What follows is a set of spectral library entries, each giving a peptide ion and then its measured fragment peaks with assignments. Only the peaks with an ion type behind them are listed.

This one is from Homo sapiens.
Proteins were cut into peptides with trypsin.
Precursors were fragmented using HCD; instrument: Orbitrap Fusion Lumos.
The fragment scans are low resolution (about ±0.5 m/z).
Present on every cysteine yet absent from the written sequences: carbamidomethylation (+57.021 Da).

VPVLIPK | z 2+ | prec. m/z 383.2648
86.01 [3] (L/I immonium)
129.03 [10] (y1-H2O)
147.06 [9] (y1)
169.11 [52] (a2)
197.13 [33] (b2)
226.16 [13] (y2-H2O)
244.09 [100] (y2)
296.18 [2] (b3)
333.82 [75] (y6^2)
357.23 [11] (y3)
358.07 [3] (y3 13C)
409.36 [3] (b4)
410.26 [1] (b4 13C)
470.29 [20] (y4)
471.37 [4] (y4 13C)
569.35 [15] (y5)
570.38 [6] (y5 13C)
666.42 [12] (y6)
667.37 [5] (y6 13C)
Certainty: secure

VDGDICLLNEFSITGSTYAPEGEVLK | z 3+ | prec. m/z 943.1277
215.14 [12] (b2)
260.12 [15] (y2)
359.24 [16] (y3)
387.14 [35] (b4)
388.18 [12] (b4 13C)
500.19 [22] (b5)
545.21 [31] (y5)
660.22 [13] (b6)
674.31 [16] (y6)
771.37 [100] (y7)
772.33 [44] (y7 13C)
842.41 [69] (y8)
843.42 [25] (y8 13C)
886.42 [18] (b8)
905.44 [33] (y17-H2O^2)
1005.46 [59] (y9)
1006.48 [27] (y9 13C)
1106.53 [22] (y10)
1107.60 [15] (y10 13C)
1129.44 [27] (b10)
1130.38 [15] (b10 13C)
1193.55 [20] (y11)
1194.52 [13] (y11 13C)
1250.59 [39] (y12)
1251.58 [28] (y12 13C)
1345.54 [21] (b12-H2O)
1351.62 [29] (y13)
1352.64 [25] (y13 13C)
Certainty: secure

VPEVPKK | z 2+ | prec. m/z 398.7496
129.08 [34] (y1-H2O)
147.07 [18] (y1)
169.06 [7] (a2)
197.07 [6] (b2)
275.14 [4] (y2)
326.13 [14] (b3)
340.32 [21] (y6-H2O^2)
349.33 [100] (y6^2)
354.21 [8] (y3-H2O)
372.14 [68] (y3)
373.19 [8] (y3 13C)
425.24 [2] (b4)
453.27 [3] (y4-H2O)
471.26 [23] (y4)
472.20 [4] (y4 13C)
582.35 [7] (y5-H2O)
600.23 [14] (y5)
697.34 [26] (y6)
698.31 [14] (y6 13C)
Certainty: secure